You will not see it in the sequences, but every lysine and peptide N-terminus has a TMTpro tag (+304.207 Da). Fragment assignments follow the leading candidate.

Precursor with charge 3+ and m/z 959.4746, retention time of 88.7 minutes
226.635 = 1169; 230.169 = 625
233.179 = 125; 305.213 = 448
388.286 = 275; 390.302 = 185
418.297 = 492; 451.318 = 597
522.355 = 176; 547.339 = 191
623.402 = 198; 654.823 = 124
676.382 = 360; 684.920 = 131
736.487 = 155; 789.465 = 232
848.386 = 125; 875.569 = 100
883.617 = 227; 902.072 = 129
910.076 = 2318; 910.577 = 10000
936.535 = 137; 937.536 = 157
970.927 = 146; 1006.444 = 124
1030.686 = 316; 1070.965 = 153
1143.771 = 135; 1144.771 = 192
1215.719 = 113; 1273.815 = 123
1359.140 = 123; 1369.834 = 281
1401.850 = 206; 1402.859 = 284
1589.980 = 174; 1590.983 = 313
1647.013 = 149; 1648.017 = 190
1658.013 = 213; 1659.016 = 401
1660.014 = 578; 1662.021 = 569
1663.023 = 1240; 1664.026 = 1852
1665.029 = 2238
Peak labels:
* 305.213 = intact tag
* 451.318 = y1
* 522.355 = y2
* 623.402 = y3
* 654.823 = b8++
* 736.487 = y4
* 848.386 = b11++
* 970.927 = b13++
* 1006.444 = b14++
* 1070.965 = b15++
Match: EMTERLEDEEEMNAELTAK [0.90]
Precursor error: -2.0 ppm | Backbone bonds with an ion: 8 of 18 | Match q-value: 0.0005 | Observed mass: 2875.402 Da

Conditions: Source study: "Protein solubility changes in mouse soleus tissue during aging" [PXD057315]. Organism(s): Mus musculus. The sample: run type: fraction series; material: soleus muscle; fraction: 30. Enzymatic digestion was performed using trypsin. Acquisition: HCD on Orbitrap Exploris 480.